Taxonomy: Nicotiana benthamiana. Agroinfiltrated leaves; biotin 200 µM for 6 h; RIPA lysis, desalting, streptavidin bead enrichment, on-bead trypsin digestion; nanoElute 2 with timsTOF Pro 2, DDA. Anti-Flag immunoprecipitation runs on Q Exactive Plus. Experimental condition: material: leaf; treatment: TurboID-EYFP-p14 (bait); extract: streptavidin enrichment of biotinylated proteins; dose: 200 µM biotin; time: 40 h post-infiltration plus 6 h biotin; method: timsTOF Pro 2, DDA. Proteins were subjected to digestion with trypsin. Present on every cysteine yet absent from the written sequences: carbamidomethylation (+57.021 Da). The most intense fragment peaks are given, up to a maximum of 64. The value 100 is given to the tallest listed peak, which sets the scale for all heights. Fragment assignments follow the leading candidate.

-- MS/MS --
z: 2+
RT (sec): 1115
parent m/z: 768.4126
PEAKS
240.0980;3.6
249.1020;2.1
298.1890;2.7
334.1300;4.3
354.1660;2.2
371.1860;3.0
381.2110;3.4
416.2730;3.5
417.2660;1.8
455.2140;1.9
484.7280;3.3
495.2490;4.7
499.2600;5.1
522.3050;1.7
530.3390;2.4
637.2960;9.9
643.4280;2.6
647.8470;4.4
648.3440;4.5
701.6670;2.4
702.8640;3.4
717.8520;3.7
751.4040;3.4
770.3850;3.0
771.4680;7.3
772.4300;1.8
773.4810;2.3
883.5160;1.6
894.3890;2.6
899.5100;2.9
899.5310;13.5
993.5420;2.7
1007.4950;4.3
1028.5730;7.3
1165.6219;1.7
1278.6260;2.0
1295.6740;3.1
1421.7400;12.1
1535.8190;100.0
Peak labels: 354.1660 [b3-NH3], 371.1860 [b3], 637.2960 [b5], 647.8470 [y10 2+], 648.3440 [y10 2+ iso1], 702.8640 [y11-H2O 2+], 771.4680 [y6], 894.3890 [b7], 899.5310 [y7], 1007.4950 [b8], 1028.5730 [y8], 1165.6219 [y9], 1535.8190 [parent]
Suggested sequence: IQEHEQEIIQLR
Confidence in the match: 99%
Molecular formula: C66H110N20O22; Share of listed intensity explained: 66%; Bonds covered: 7 of 11